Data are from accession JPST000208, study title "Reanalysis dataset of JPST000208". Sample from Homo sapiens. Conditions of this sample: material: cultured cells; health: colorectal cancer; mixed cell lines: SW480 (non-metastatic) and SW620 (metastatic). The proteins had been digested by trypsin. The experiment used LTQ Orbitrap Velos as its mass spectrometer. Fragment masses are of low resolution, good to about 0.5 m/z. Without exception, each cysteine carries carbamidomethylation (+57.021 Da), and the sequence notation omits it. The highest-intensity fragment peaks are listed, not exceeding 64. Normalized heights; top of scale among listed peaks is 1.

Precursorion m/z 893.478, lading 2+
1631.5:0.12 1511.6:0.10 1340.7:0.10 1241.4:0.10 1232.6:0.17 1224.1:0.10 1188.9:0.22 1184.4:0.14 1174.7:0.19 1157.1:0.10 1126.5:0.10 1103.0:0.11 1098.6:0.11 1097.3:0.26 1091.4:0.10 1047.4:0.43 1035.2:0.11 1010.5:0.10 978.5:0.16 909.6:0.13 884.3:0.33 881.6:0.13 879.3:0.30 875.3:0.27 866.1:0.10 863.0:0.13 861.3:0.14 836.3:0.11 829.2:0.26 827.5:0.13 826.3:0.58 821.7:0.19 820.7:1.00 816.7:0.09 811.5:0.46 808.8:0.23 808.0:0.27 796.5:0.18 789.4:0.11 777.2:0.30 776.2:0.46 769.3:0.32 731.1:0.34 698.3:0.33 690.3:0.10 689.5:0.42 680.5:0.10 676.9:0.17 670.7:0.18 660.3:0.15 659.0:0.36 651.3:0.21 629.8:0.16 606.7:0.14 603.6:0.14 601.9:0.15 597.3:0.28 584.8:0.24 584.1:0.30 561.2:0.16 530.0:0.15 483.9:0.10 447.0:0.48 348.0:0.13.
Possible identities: {"(+42.01)-ASFVTEVLAHSGRLEK": "very likely"}
Modified residues: acetylation on the N-terminus; Formula: C79H128N22O25; Calculated mass: 1784.9421 Da; Intensity explained: 36%; Bonds covered: 8 of 15; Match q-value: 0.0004; Species: Homo sapiens; Measured neutral mass: 1784.941 Da
Assignments:
b3 348.0
b4 447.0
b5-18 530.0
b6-18 659.0
y6 689.5
y6+i 690.3
b7 776.2
b7+i 777.2
b15^2 820.7
y7 826.3
precursor-18^2 884.3
y9 1010.5
y10-18 1091.4
b10 1097.3
b11 1184.4
b12 1241.4